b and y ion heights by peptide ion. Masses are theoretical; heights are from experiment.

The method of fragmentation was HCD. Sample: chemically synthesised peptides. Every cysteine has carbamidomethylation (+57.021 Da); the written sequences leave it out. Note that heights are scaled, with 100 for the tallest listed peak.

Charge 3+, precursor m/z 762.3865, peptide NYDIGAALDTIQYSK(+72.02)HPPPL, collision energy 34
229.15	25	y2
278.11	34	b2
326.21	37	y3
393.14	33	b3
423.26	100	y4
560.32	8	y5
705.32	16	b7
734.38	10	y12²⁺
847.47	13	y7
1010.53	22	y8
1034.48	9	b10
1138.59	8	y9

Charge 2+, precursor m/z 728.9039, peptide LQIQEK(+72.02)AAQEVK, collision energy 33
147.11	47	y1
242.15	100	b2
246.18	7	y2
355.23	8	b3
503.28	9	y4
574.32	10	y5
645.36	24	y6
845.47	16	y7
954.53	19	b8
974.52	33	y8
1102.57	25	y9
1215.66	57	y10

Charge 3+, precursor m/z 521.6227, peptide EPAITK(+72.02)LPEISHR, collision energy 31
156.59	1	y2²⁺
175.12	17	y1
227.10	9	b2
256.65	1	y4²⁺
298.14	2	b3
312.18	4	y2
321.17	2	y5²⁺
369.70	17	y6²⁺
399.21	18	y3
426.24	8	y7²⁺
512.29	23	y4
526.29	5	b9²⁺
526.30	5	y8²⁺
576.82	19	y9²⁺
641.34	16	y5
668.88	1	y11²⁺
712.39	3	b6
717.41	2	y12²⁺
738.39	100	y6
825.47	1	b7
851.47	23	y7
1051.59	1	y8
1152.64	2	y9

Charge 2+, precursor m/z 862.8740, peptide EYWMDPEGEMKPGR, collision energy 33
175.12	4	y1
232.14	1	y2
293.11	15	b2
329.19	31	y3
387.70	2	y7²⁺
452.22	1	y8²⁺
457.29	6	y4
479.19	11	b3
500.75	18	y9²⁺
558.26	4	y10²⁺
588.33	9	y5
610.23	1	b4
623.78	1	y11²⁺
716.82	3	y12²⁺
717.37	1	y6
725.26	1	b5
774.39	15	y7
798.35	1	y13²⁺
903.44	5	y8
1000.49	100	y9
1115.52	22	y10
1137.42	1	b9
1246.56	17	y11
1432.63	5	y12

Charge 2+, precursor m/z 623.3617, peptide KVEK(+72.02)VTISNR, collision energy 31
175.12	26	y1
228.17	15	b2
289.16	1	y2
357.21	11	b3
376.19	27	y3
445.26	1	y7²⁺
489.28	17	y4
509.78	3	y8²⁺
557.33	5	b4
590.33	78	y5
656.40	11	b5
689.39	60	y6
757.45	9	b6
870.53	1	b7
889.51	56	y7
957.56	3	b8
1018.55	100	y8
1071.60	1	b9
1117.62	49	y9

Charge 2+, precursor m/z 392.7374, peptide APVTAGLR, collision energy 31
169.10	52	b2
175.12	14	y1
259.16	1	y5²⁺
268.17	9	b3
288.20	2	y2
308.69	2	y6²⁺
345.22	12	y3
357.22	71	y7²⁺
369.21	4	b4
416.26	32	y4
440.25	1	b5
497.27	1	b6
517.31	100	y5
610.36	1	b7
616.38	79	y6
713.43	9	y7

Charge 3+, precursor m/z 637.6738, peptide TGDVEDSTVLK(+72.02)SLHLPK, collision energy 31
147.11	24	y1
159.08	65	b2
244.17	76	y2
274.10	100	b3
304.20	1	y5²⁺
347.72	1	y6²⁺
357.25	22	y3
373.17	11	b4
447.77	2	y7²⁺
494.31	14	y4
502.21	3	b5
504.32	9	y8²⁺
553.85	5	y9²⁺
604.37	8	y10²⁺
607.39	6	y5
609.30	1	b11²⁺
617.24	2	b6
647.89	9	y11²⁺
694.42	40	y6
704.27	2	b7
705.40	23	y12²⁺
769.92	39	y13²⁺
805.32	4	b8
819.46	9	y14²⁺
834.43	1	b15²⁺
876.97	6	y15²⁺
882.95	1	b16²⁺
894.54	31	y7
904.39	1	b9
905.48	11	y16²⁺
1007.62	41	y8
1106.69	11	y9
1207.74	7	y10
1294.77	4	y11
1409.80	3	y12
1538.84	1	y13
1637.91	1	y14

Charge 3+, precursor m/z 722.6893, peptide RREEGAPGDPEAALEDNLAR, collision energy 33
175.12	9	y1
221.63	1	b3²⁺
286.15	3	b4²⁺
350.18	2	b6²⁺
398.71	1	b7²⁺
473.28	6	y4
484.73	100	b9²⁺
588.31	2	y5
597.78	4	b11²⁺
633.30	1	b12²⁺
668.82	1	b13²⁺
699.35	1	b6
717.35	4	y6
789.88	1	b15²⁺
830.44	3	y7
847.39	4	b16²⁺
901.47	4	y8
904.41	1	b17²⁺
960.96	1	b18²⁺
968.45	2	b9
972.51	5	y9
1101.55	2	y10
1198.61	41	y11